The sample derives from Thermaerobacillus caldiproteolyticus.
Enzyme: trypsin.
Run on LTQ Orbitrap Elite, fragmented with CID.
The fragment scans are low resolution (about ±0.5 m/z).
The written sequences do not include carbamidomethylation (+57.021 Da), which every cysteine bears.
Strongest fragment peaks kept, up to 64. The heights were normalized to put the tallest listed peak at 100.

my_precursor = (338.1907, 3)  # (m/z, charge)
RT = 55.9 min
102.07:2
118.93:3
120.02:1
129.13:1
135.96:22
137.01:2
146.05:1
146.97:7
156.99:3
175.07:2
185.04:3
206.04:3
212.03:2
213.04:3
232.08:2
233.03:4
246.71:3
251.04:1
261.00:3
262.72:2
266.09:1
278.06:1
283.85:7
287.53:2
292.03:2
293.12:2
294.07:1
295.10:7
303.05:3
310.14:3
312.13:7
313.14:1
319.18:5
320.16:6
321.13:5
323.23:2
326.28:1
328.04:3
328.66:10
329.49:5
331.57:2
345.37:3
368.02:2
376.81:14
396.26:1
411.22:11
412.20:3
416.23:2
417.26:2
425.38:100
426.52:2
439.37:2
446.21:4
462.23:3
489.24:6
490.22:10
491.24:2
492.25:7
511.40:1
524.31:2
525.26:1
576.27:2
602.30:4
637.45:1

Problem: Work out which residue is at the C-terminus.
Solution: R = arginine.

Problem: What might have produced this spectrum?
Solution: YPDLIVHR
Certainty: 99%

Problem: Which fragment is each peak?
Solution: imm. Y 135.96, y1 175.07, b2 261.00, y4^2 262.72, y2 312.13, y5^2 319.18, y6^2 376.81, y3 411.22, y3 13C 412.20, y7^2 425.38, b4 489.24, y4 524.31, b5 602.30

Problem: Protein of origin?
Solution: Ribonuclease R (rnr, A0A7V9Z7X9), residues 562 to 569.

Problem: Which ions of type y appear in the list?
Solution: y1, y2, y3, y4, y5, y6 and y7.

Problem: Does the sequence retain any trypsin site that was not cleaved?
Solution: None present.

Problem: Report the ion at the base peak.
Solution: m/z 425.38 is labelled y7^2, which refers to the last 7 residues (PDLIVHR), charge 2+.